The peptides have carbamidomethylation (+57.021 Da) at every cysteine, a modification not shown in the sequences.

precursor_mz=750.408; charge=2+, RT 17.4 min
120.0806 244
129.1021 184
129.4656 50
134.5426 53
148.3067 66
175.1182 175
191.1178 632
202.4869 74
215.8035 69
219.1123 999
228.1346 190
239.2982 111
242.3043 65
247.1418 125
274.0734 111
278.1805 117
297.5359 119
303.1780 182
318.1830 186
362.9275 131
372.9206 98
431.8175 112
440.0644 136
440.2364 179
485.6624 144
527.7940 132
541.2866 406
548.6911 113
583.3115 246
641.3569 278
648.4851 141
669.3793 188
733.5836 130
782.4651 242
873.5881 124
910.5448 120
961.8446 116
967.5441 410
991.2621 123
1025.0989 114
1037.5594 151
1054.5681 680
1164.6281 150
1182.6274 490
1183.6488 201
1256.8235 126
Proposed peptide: AFVQSGQLKTHQR - 99%
Modified residues: none
Calculated monoisotopic mass: 1498.8005 Da
Bond coverage: 10 of 12
Fragment assignments:
| m/z | ion |
|---|---|
| 175.1182 | y1 +R |
| 303.1780 | y2 +Q |
| 440.2364 | y3 +H |
| 541.2866 | y4 +T |
| 669.3793 | y5 +K |
| 782.4651 | y6 +L |
| 967.5441 | y8 +GQ |
| 1054.5681 | y9 +S |
| 527.7940 | y9^2+ |
| 1182.6274 | y10 +Q |
| 641.3569 | y11^2+ +V |
| 219.1123 | b2 +AF |
| 318.1830 | b3 +V |
| 1037.5594 | y9-17 |
| 1164.6281 | y10-18 |
| 583.3115 | y10-17^2+ |
| 191.1178 | a2 |
| 228.1346 | internal VQ |
| 120.0806 | imm. F |

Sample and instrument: Sample conditions: run type: standard. Fragmentation | HCD. The peptides are synthetic standards.